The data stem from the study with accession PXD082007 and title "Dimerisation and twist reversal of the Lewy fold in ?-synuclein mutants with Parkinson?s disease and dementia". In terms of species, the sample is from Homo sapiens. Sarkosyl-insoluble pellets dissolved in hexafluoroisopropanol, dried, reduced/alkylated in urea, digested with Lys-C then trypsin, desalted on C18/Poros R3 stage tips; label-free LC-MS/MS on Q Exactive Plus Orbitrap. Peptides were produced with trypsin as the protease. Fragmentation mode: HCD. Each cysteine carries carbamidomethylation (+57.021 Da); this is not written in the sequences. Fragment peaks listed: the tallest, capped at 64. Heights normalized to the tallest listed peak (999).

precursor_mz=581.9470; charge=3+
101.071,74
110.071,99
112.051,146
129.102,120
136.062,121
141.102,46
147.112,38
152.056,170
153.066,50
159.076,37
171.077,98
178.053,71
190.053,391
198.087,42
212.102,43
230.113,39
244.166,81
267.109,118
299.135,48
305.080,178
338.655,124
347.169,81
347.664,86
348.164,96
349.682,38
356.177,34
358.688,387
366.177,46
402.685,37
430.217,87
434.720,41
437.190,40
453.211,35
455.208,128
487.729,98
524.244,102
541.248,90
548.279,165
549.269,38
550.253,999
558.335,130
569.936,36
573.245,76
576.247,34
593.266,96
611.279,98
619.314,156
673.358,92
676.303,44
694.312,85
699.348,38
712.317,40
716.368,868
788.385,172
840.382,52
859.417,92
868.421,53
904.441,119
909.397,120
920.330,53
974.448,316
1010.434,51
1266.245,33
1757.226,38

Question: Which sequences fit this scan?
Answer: HEVSASTQSTPASSRAQ
Posterior probability: 0.99
Alternative assignments: nothing close

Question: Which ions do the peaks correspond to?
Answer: y5 at 548.279; y6 at 619.314; y7 at 716.368; y7^2+ at 358.688; y9 at 904.441; b2 at 267.109; b3 at 366.177; b4 at 453.211; b5 at 524.244; b6 at 611.279; b7 at 712.317; b8 at 840.382; y7-NH3 at 699.348; y7-H2O^2+ at 349.682; b3-H2O at 348.164; b6-H2O at 593.266; b7-H2O at 694.312; b7-H2O^2+ at 347.664; b9-H2O at 909.397; b9-H2O^2+ at 455.208; Imm-Q at 101.071; Imm-H at 110.071